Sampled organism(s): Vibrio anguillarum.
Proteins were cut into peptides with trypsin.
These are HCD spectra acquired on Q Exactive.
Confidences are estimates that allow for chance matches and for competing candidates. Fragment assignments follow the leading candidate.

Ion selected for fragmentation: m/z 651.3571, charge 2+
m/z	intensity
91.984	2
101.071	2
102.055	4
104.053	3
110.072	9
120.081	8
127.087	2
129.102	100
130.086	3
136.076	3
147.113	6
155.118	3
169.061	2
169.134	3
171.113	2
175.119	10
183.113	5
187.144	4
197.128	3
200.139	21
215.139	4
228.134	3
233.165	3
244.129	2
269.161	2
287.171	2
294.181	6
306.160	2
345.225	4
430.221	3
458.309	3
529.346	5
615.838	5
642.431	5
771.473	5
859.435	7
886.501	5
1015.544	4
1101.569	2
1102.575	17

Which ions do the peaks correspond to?
175.12  y1
345.23  y3
458.31  y4
529.35  y5
642.43  y6
771.47  y7
886.50  y8
1015.54  y9
1102.58  y10
615.84  y11++
200.14  b2
287.17  b3
183.11  b2-NH3
269.16  b3-H2O
102.06  immonium E

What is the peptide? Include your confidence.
{"AKSEDELALGLR": 0.99}

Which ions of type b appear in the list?
b2 and b3.